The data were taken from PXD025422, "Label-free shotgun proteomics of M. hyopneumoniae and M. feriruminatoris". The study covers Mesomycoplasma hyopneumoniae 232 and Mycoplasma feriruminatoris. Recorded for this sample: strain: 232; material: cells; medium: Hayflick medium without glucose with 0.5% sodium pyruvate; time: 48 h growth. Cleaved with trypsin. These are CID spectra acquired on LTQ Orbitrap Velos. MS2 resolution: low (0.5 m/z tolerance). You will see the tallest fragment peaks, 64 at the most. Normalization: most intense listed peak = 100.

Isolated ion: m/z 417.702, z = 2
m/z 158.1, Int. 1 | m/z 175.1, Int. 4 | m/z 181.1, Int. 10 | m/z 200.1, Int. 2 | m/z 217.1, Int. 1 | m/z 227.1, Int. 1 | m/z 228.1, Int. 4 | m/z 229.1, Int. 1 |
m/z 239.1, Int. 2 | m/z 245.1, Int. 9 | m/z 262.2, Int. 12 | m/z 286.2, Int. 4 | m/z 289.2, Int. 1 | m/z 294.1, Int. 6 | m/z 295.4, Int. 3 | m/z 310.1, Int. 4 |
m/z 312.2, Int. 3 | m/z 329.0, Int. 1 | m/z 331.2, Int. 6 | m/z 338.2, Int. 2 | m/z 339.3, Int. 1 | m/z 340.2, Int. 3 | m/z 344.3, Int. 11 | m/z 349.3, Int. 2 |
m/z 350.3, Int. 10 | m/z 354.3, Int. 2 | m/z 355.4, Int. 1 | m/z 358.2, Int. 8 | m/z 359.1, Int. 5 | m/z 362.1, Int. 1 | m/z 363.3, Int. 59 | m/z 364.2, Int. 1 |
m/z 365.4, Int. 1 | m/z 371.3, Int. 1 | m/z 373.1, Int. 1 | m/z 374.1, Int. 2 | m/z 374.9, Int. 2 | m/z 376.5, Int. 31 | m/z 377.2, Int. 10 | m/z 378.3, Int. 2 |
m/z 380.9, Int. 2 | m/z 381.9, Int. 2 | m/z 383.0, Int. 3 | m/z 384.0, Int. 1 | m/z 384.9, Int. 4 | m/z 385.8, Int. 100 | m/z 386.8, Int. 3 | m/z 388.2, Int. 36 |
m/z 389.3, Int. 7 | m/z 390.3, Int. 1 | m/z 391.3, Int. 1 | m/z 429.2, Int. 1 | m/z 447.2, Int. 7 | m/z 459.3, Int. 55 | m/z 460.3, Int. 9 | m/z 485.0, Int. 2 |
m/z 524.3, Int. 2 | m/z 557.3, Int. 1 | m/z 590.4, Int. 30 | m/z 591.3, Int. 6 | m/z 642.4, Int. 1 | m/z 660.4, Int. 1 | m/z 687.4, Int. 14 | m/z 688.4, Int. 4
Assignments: [(175.1, "y1+ +R"), (331.2, "y3+ +GV"), (388.2, "y4+ +G"), (459.3, "y5+ +A"), (590.4, "y6+ +M"), (687.4, "y7+ +P"), (344.3, "y7++"), (245.1, "b2+ +M[Oxidation]P"), (447.2, "b4+ +MA"), (358.2, "b3-H2O+"), (389.3, "y4+ isotope"), (460.3, "y5+ isotope"), (591.3, "y6+ isotope"), (688.4, "y7+ isotope")]
ID: M[Oxidation]PMAGGVR (prob. 0.99)
Modified residues: oxidation on M1 | Calculated mass: 833.3888 Da | Matched intensity: 39% | Bonds covered: 6 of 7 | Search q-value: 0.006 | Source protein: Pyruvate dehydrogenase (Lipoamide) e1-beta chain (pdhB, Q601D8) | Protein positions: 122-129 | Species: Mesomycoplasma hyopneumoniae | Measured neutral mass: 833.389 Da